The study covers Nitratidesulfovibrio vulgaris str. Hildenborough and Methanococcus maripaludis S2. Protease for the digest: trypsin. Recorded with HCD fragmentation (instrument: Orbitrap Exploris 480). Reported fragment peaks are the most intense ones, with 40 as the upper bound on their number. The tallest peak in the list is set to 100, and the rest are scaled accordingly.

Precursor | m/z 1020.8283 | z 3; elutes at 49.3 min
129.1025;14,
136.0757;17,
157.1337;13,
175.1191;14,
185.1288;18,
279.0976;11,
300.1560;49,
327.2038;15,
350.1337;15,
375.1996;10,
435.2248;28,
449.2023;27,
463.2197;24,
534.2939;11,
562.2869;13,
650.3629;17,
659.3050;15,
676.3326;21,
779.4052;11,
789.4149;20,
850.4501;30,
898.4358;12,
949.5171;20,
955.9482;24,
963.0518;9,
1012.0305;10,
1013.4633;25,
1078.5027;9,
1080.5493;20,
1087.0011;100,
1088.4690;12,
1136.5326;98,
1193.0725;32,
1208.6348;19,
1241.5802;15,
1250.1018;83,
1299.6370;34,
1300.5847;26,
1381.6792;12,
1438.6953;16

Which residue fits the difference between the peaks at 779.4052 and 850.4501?
The match is alanine (A): gap 71.0449, residue mass 71.0371.

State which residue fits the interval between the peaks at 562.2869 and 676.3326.
The residue matching the gap of 114.0457 is asparagine (N), residue mass 114.0429.

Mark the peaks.
  136.08 imm. Y
  157.13 a2
  175.12 y1
  185.13 b2
  279.10 internal-DY
  300.16 b3
  327.20 internal-VNL
  350.13 internal-ADY
  375.20 y3
  435.22 a4
  449.20 internal-ADYV
  463.22 b4
  534.29 a5
  562.29 b5
  650.36 y5
  659.31 b6-NH3
  676.33 b6
  779.41 y6
  789.41 b7
  850.45 y7
  898.44 y15 2+
  949.52 y8
  955.95 y16 2+
  1013.46 y17 2+
  1080.55 y9
  1087.00 y18 2+
  1136.53 y19 2+
  1193.07 y20 2+
  1208.63 y10
  1241.58 y21-NH3 2+
  1250.10 y21 2+
  1299.64 y22 2+
  1438.70 y24 2+

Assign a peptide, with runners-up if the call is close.
1. IADYVNLVFDDEDDLDKMVAEFKAER	99%

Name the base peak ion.
Identity of m/z 1087.0011: y18 2+ - the last 18 residues (FDDEDDLDKMVAEFKAER), charge 2+.